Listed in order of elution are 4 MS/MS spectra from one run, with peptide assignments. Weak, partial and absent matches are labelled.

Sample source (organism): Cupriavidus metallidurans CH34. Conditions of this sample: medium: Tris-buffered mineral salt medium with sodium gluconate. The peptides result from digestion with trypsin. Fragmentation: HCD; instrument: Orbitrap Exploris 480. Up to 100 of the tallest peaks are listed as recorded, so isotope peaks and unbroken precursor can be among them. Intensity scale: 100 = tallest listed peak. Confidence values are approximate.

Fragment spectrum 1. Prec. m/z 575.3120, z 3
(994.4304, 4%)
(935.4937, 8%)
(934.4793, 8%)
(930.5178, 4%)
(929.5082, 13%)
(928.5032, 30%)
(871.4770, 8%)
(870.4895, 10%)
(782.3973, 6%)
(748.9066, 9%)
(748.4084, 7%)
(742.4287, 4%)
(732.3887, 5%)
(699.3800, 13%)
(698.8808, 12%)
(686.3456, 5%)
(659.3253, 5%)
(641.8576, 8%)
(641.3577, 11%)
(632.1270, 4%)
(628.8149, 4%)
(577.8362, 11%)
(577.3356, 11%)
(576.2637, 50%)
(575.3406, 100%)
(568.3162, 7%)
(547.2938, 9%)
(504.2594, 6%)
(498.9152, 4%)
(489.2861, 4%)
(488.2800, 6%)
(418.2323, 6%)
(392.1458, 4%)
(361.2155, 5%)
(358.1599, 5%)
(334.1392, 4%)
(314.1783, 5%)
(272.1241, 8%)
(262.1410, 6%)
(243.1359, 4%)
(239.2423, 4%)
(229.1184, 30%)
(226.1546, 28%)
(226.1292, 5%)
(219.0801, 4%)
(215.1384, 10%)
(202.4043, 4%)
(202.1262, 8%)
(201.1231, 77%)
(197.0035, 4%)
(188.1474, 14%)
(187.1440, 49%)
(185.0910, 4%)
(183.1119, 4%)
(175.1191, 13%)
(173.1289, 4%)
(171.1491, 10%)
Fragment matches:
  262.1410 y2
  361.2155 y3
  418.2323 y4
  732.3887 y6
  928.5032 y8
  577.3356 y10++
  641.3577 y12++
  698.8808 y13++
  748.4084 y14++
  229.1184 b2
  568.3162 y10-H2O++
  201.1231 a2
  226.1546 int PK
  272.1241 int VDG
  202.1262 a2 isotope
  577.8362 y10++ isotope
  641.8576 y12++ isotope
  699.3800 y13++ isotope
  748.9066 y14++ isotope
  929.5082 y8 isotope
  930.5178 y8 2nd isotope
Sequence: DLVDGAPKPVK[+57.0215]EGVDK (0.70) or none of these (0.30)

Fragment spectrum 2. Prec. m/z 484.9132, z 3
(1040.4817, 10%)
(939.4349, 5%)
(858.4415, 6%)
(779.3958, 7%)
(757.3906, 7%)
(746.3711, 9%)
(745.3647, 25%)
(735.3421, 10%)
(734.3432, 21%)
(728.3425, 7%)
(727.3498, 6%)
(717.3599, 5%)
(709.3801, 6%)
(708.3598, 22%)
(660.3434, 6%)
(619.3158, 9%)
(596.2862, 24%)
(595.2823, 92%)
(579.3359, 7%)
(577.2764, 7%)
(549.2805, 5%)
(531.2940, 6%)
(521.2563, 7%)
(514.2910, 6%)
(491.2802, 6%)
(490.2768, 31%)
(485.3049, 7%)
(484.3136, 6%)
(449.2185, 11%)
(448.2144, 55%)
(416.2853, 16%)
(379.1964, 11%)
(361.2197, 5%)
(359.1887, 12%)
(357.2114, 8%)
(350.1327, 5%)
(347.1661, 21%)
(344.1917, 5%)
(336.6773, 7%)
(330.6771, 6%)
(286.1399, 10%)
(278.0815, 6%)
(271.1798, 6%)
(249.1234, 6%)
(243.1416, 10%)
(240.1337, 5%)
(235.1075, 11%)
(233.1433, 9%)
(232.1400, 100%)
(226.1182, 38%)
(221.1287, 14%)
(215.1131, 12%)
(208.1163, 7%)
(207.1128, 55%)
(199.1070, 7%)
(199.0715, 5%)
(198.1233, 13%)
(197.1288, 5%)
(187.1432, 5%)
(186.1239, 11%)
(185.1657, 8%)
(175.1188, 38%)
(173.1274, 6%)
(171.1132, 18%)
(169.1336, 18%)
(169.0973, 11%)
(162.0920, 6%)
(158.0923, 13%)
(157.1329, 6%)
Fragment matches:
  175.1188 y1
  232.1400 y2
  347.1661 y3
  448.2144 y4
  595.2823 y5
  708.3598 y6
  779.3958 y7
  939.4349 y8
  1040.4817 y9
  171.1132 b2
  745.3647 b7
  858.4415 b8
  158.0923 y1-NH3
  215.1131 y2-NH3
  577.2764 y5-H2O
  198.1233 b4-H2O++
  727.3498 b7-H2O
  728.3425 b7-NH3
  221.1287 int FT-CO
  249.1234 int FT
  344.1917 int GK[+57.0215]T
  233.1433 y2 isotope
  449.2185 y4 isotope
  596.2862 y5 isotope
  746.3711 b7 isotope
Sequence: GLGK[+57.0215]TC[+57.0215]ALFTDGR (0.60) or [+57.0215]-GLGKTC[+57.0215]ALFTDGR (0.10) or none of these (0.30)

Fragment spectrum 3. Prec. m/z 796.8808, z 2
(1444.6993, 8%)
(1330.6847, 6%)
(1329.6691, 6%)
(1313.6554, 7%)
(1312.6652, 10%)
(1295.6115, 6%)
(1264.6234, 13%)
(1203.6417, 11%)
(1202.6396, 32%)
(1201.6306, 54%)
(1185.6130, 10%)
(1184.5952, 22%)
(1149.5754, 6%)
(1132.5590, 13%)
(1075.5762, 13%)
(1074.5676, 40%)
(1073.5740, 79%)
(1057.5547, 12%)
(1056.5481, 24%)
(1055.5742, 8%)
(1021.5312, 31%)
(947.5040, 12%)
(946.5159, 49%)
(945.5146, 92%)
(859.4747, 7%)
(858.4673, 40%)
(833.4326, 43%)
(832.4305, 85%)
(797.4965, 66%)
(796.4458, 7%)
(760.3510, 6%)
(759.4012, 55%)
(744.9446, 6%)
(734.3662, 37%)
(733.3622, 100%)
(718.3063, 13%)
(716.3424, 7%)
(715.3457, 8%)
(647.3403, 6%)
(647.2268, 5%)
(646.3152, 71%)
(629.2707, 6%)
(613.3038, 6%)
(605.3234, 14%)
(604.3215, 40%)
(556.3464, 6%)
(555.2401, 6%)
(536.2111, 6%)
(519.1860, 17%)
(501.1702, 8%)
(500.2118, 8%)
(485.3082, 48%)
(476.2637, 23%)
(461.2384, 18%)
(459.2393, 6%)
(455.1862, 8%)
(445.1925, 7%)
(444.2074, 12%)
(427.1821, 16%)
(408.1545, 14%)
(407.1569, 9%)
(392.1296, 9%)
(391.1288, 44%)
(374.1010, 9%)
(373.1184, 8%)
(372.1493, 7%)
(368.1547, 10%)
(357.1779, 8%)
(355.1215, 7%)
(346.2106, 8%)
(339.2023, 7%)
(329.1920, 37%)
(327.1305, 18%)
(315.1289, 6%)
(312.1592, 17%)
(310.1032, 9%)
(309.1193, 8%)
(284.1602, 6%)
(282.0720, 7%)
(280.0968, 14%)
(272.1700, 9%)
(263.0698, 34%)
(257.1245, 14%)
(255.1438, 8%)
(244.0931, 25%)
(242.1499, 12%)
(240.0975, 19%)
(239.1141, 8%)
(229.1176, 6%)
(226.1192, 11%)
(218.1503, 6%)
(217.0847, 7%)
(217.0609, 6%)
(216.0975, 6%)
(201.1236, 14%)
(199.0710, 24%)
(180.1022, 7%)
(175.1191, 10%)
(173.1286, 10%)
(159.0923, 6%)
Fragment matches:
  175.1191 y1
  272.1700 y2
  329.1920 y3
  476.2637 y4
  604.3215 y5
  733.3622 y6
  832.4305 y7
  945.5146 y8
  1073.5740 y9
  1201.6306 y10
  263.0698 b2
  391.1288 b3
  519.1860 b4
  255.1438 y2-NH3
  459.2393 y4-NH3
  715.3457 y6-H2O
  1056.5481 y9-NH3
  1184.5952 y10-NH3
  1312.6652 y11-NH3
  199.0710 b2-CH4SO
  327.1305 b3-CH4SO
  373.1184 b3-H2O
  374.1010 b3-NH3
  455.1862 b4-CH4SO
  501.1702 b4-H2O
  201.1236 int VE-CO
  216.0975 int DQ-CO
  229.1176 int VE
  242.1499 int QL
  244.0931 int DQ
  257.1245 int QQ
  357.1779 int VEQ
  372.1493 int DQQ
  500.2118 int DQQQ
  392.1296 b3 isotope
  605.3234 y5 isotope
  716.3424 y6-H2O isotope
  734.3662 y6 isotope
  833.4326 y7 isotope
  946.5159 y8 isotope
  1057.5547 y9-NH3 isotope
  1202.6396 y10 isotope
  1203.6417 y10 2nd isotope
Sequence: M[+15.9949]DQQQLVEQFGPR via the M+1 peak (0.99)
Taxon: Cupriavidus metallidurans | Residues whose order the peaks leave open: M1-D2

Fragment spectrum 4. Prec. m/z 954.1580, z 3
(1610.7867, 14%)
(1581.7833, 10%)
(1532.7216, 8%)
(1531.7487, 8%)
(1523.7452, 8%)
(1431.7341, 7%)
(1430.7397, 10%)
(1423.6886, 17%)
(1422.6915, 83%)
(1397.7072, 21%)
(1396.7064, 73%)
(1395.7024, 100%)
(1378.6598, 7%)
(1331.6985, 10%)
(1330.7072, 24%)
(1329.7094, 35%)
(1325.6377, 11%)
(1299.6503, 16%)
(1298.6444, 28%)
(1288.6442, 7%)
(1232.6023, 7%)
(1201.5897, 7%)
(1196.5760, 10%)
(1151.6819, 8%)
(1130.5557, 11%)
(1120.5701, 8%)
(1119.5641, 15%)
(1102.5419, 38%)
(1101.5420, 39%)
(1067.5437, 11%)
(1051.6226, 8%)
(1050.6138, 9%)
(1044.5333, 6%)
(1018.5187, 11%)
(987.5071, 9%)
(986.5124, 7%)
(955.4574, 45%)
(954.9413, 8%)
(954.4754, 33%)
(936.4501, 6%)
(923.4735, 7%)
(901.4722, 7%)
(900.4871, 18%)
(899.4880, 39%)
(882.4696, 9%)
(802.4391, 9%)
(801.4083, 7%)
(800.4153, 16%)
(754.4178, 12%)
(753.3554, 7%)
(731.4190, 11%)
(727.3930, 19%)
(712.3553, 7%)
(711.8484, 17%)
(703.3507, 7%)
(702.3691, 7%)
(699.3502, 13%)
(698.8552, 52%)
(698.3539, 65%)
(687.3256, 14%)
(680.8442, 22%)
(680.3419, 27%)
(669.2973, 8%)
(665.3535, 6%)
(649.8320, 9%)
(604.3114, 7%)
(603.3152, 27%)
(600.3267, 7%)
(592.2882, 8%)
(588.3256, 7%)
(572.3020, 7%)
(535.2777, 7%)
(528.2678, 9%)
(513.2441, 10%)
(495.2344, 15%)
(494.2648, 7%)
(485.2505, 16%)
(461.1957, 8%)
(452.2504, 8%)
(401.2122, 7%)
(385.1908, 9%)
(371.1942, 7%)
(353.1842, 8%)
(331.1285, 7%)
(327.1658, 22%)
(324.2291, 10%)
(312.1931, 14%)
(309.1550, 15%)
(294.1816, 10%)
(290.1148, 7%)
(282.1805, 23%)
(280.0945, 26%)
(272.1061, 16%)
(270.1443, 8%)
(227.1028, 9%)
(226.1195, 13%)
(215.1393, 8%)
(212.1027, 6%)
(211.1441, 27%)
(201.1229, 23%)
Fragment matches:
  280.0945 y2
  603.3152 y5
  731.4190 y6
  802.4391 y7
  1018.5187 y9
  1119.5641 y10
  1329.7094 y12
  665.3535 y12++
  572.3020 b6
  687.3256 b7
  800.4153 b8
  899.4880 b9
  986.5124 b10
  1288.6442 b13
  680.3419 b14++
  1430.7397 b15
  1531.7487 b16
  1101.5420 y10-H2O
  882.4696 b9-NH3
  485.2505 b10-NH3++
  535.2777 b11-H2O++
  1610.7867 b17-H2O
  270.1443 int ATP
  294.1816 int TPL-H2O
  312.1931 int TPL
  324.2291 int PLL
  528.2678 int PLTTD
  680.8442 b14++ isotope
  900.4871 b9 isotope
  987.5071 b10 isotope
  1102.5419 y10-H2O isotope
  1120.5701 y10 isotope
  1330.7072 y12 isotope
  1431.7341 b15 isotope
Sequence: KADGSLDLVSTSNAATPLTTDAKPLLTC[+57.0215] (0.99)
Taxon: Cupriavidus metallidurans | Termini: one end was not made by the enzyme | Residues whose order the peaks leave open: K1-L6, T11-N13, P17-L18, T20-D21, P24-L26, T27-C28